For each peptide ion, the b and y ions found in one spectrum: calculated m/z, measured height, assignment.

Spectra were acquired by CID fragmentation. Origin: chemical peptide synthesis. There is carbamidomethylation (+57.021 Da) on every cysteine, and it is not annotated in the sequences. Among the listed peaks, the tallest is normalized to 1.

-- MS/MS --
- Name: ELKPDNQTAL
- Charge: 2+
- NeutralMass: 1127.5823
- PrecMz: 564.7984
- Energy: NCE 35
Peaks
203.1390|0.15 <y2>
243.1339|0.07 <b2>
304.1867|0.07 <y3>
371.2289|0.18 <b3>
432.2453|0.13 <y4>
443.7351|0.07 <y8(2+)>
463.7325|0.15 <b8(2+)>
468.2816|0.11 <b4>
499.2511|1.00 <b9(2+)>
500.2771|0.53 <y9(2+)>
546.2882|0.13 <y5>
583.3086|0.07 <b5>
697.3515|0.04 <b6>
758.3679|0.42 <y7>
825.4101|0.07 <b7>
886.4629|0.15 <y8>
926.4578|0.16 <b8>
997.4949|0.07 <b9>

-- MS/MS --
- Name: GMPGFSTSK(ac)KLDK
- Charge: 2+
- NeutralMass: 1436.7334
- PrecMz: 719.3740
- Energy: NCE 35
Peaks
375.2238|0.01 <y3>
490.2119|0.01 <b5>
625.3430|1.00 <y11(2+)>
760.4564|0.01 <y6>
861.5040|0.01 <y7>
948.5360|0.05 <y8>
1249.6787|0.02 <y11>
1291.6351|0.01 <b12>

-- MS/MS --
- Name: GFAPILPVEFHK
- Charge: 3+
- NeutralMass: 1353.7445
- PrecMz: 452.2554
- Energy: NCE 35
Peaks
378.7056|0.04 <y6(2+)>
491.7896|0.04 <y8(2+)>
540.3160|1.00 <y9(2+)>
560.2827|0.04 <y4>
575.8346|0.91 <y10(2+)>
599.3552|0.02 <b6>
756.4039|0.28 <y6>
869.4880|0.09 <y7>

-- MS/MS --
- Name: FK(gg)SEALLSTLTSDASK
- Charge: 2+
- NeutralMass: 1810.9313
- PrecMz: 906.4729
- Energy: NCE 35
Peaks
305.1819|0.06 <y3>
390.2136|0.26 <b2>
411.7138|0.01 <y8(2+)>
420.2089|0.07 <y4>
455.2298|0.02 <y9(2+)>
477.2456|0.11 <b3>
495.7664|0.03 <b8(2+)>
507.2409|0.17 <y5>
546.2902|0.01 <b9(2+)>
568.3139|0.02 <y11(2+)>
606.2882|0.08 <b4>
608.2886|0.32 <y6>
653.3561|0.03 <b11(2+)>
677.3253|0.22 <b5>
696.8721|0.01 <b12(2+)>
711.8698|0.02 <y14(2+)>
721.3727|0.23 <y7>
754.3856|0.02 <b13(2+)>
789.9041|0.07 <b14(2+)>
790.4094|0.46 <b6>
822.4203|0.32 <y8>
832.9387|0.19 <y15(2+)>
833.4202|0.10 <b15(2+)>
909.4524|0.02 <y9>
990.5255|0.17 <b8>
1022.5364|0.79 <y10>
1091.5731|0.09 <b9>
1135.6205|0.45 <y11>
1204.6572|0.19 <b10>
1206.6576|0.31 <y12>
1305.7048|0.11 <b11>
1335.7002|0.24 <y13>
1392.7369|0.04 <b12>
1422.7322|1.00 <y14>
1507.7639|0.07 <b13>
1578.8010|0.04 <b14>
1665.8330|0.03 <b15>

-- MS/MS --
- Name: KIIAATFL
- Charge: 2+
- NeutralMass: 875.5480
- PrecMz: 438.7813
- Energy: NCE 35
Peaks
132.1019|0.12 <y1>
242.1863|0.03 <b2>
249.1759|0.15 <b5(2+)>
279.1703|0.38 <y2>
355.2704|0.31 <b3>
373.2340|0.10 <b7(2+)>
380.2180|0.72 <y3>
426.3075|0.16 <b4>
451.2551|0.10 <y4>
497.3446|1.00 <b5>
522.2922|0.30 <y5>
598.3923|0.45 <b6>
635.3763|0.07 <y6>
745.4607|0.93 <b7>

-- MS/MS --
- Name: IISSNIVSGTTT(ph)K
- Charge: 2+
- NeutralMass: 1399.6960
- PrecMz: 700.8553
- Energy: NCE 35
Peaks
227.1754|0.22 <b2>
314.2074|0.11 <b3>
328.1268|0.02 <y2>
337.6415|0.02 <y6(2+)>
387.1757|0.06 <y7(2+)>
401.2395|0.64 <b4>
429.1745|0.08 <y3>
443.7177|0.01 <y8(2+)>
500.7392|0.04 <y9(2+)>
515.2824|0.19 <b5>
530.2222|0.31 <y4>
544.2552|0.06 <y10(2+)>
587.2437|0.44 <y5>
628.3665|0.35 <b6>
644.3132|0.17 <y12(2+)>
674.2756|0.87 <y6>
727.4349|0.24 <b7>
773.3441|0.70 <y7>
814.4669|0.08 <b8>
871.4883|0.03 <b9>
886.4282|0.17 <y8>
972.5360|0.02 <b10>
1000.4711|0.16 <y9>
1073.5837|0.01 <b11>
1087.5031|0.13 <y10>
1174.5352|1.00 <y11>
1254.5978|0.04 <b12>
1287.6191|0.01 <y12>

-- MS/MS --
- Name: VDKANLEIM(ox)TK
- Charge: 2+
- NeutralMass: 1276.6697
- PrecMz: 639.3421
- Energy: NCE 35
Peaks
215.1026|0.03 <b2>
248.1605|0.09 <y2>
343.1976|0.09 <b3>
375.7069|0.02 <y6(2+)>
385.7058|0.02 <b7(2+)>
395.1959|0.21 <y3>
414.2347|0.26 <b4>
432.7284|0.02 <y7(2+)>
442.2478|0.02 <b8(2+)>
468.2469|0.02 <y8(2+)>
508.2799|0.38 <y4>
515.7655|0.06 <b9(2+)>
528.2776|0.13 <b5>
532.2944|1.00 <y9(2+)>
566.2894|0.09 <b10(2+)>
589.8079|0.56 <y10(2+)>
750.4066|0.33 <y6>
770.4043|0.19 <b7>
864.4495|0.81 <y7>
883.4883|0.12 <b8>
935.4866|0.86 <y8>
1030.5238|0.11 <b9>
1063.5817|0.07 <y9>
1131.5714|0.12 <b10>

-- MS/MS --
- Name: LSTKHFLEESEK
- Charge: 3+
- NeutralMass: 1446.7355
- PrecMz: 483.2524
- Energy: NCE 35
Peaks
147.1128|0.03 <y1>
201.1234|0.13 <b2>
276.1554|0.01 <y2>
284.1661|0.04 <b5(2+)>
357.7003|0.15 <b6(2+)>
363.1874|0.10 <y3>
367.6820|0.04 <y6(2+)>
414.2423|0.30 <b7(2+)>
430.2660|0.01 <b4>
441.2162|0.18 <y7(2+)>
478.7636|0.01 <b8(2+)>
492.2300|0.11 <y4>
509.7456|0.25 <y8(2+)>
543.2849|0.09 <b9(2+)>
567.3250|0.09 <b5>
573.7931|0.09 <y9(2+)>
586.8010|0.05 <b10(2+)>
621.2726|0.52 <y5>
624.3170|0.68 <y10(2+)>
651.3223|0.15 <b11(2+)>
667.8329|1.00 <y11(2+)>
714.3933|0.08 <b6>
734.3567|0.26 <y6>
881.4251|0.09 <y7>
1018.4840|0.16 <y8>

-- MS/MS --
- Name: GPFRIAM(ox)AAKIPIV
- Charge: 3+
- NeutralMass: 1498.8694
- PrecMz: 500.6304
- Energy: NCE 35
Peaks
328.2231|0.02 <y3>
395.2074|0.03 <b7(2+)>
429.7595|0.02 <y8(2+)>
430.7260|0.03 <b8(2+)>
441.3072|0.02 <y4>
458.2510|0.01 <b4>
465.2781|0.04 <y9(2+)>
466.2446|0.02 <b9(2+)>
586.8340|0.05 <b11(2+)>
635.3605|0.06 <b12(2+)>
640.4392|0.01 <y6>
642.3722|0.02 <b6>
673.4048|0.03 <y12(2+)>
691.9025|1.00 <b13(2+)>
711.4763|0.02 <y7>
931.4818|0.03 <b9>

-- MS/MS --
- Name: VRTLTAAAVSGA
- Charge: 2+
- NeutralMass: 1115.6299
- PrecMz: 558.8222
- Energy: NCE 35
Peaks
234.1084|0.31 <y3>
333.1768|0.12 <y4>
357.2245|0.01 <b3>
392.7374|0.11 <b8(2+)>
404.2140|0.11 <y5>
442.2716|0.35 <b9(2+)>
470.3085|0.11 <b4>
475.2511|0.06 <y6>
485.7876|0.58 <b10(2+)>
514.2984|0.18 <b11(2+)>
546.2882|0.05 <y7>
571.3562|0.05 <b5>
642.3933|0.08 <b6>
647.3359|0.03 <y8>
713.4304|0.21 <b7>
784.4676|0.38 <b8>
861.4677|0.02 <y10>
883.5359|1.00 <b9>
970.5680|0.10 <b10>

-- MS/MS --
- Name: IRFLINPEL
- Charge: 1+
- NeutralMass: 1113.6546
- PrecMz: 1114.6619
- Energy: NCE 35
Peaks
358.1973|0.03 <y3>
417.2609|0.02 <b3>
472.2402|0.04 <y4>
530.3449|0.03 <b4>
585.3243|0.01 <y5>
643.4290|0.08 <b5>
757.4719|0.30 <b6>
854.5247|0.04 <b7>
983.5673|0.49 <b8>
1001.5778|1.00 <y8>